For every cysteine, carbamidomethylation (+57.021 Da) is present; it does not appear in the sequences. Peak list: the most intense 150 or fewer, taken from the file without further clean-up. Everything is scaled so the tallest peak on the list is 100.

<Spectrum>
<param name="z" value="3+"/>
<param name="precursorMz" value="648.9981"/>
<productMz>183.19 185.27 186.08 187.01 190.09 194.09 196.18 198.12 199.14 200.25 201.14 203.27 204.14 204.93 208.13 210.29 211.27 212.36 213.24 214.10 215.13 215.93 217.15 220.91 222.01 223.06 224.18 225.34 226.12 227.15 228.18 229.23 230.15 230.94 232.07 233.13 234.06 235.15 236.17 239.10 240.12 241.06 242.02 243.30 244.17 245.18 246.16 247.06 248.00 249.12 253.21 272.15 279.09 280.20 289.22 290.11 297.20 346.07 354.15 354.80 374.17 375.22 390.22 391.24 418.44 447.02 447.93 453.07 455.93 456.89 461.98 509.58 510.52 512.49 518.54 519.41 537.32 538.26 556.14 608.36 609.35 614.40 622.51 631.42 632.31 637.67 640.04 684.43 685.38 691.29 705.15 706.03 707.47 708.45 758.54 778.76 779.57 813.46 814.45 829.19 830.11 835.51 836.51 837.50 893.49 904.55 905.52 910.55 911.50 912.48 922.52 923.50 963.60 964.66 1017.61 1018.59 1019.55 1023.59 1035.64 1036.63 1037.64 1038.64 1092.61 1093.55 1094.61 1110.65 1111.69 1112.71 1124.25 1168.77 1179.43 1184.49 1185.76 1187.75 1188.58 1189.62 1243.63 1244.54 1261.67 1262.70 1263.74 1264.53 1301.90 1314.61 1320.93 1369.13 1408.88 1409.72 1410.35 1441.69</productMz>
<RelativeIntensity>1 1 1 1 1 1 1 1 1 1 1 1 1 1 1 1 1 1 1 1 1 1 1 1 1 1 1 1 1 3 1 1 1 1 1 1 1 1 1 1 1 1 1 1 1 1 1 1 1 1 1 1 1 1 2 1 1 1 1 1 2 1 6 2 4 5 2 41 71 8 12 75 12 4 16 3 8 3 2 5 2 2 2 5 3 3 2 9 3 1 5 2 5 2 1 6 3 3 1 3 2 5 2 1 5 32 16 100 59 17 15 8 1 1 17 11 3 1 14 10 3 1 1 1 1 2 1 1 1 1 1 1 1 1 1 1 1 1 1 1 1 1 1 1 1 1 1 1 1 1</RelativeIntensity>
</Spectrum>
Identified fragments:
y2 289.22
y3 390.22
y3 13C 391.24
b7++ 418.44
b8-H2O++ 453.07
y7++ 455.93
b8++ 461.98
b9-H2O++ 509.58
y8++ 512.49
b9++ 518.54
y4 537.32
y4 13C 538.26
b5 608.36
b5 13C 609.35
b11++ 631.42
y5 684.43
y5 13C 685.38
b12++ 705.15
b6 707.47
b6 13C 708.45
b13++ 778.76
y6 813.46
y6 13C 814.45
b14++ 829.19
b7 835.51
b7 13C 836.51
y7-NH3 893.49
b8-H2O 904.55
b8-H2O 13C 905.52
y7 910.55
y7 13C 911.50
b8 922.52
b8 13C 923.50
b9-H2O 1017.61
b9-H2O 13C 1018.59
b9 1035.64
b9 13C 1036.63
Sequence: IHS(+27.99)IEVQSLPEFFTNR
Posterior probability: 45%
Other candidates: (+27.99)-IHSIEVQSLPEFFTNR (confidence 35%); none of these (confidence 20%)

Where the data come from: Species of origin: Saccharomyces cerevisiae. Experimental condition: material: Snf2-GFP affinity purification; extract: GFP nanobody pull-down, in-gel trypsin digest. Cleaved with trypsin. Acquisition was done on Orbitrap Fusion. Fragment tolerance: 0.5 m/z.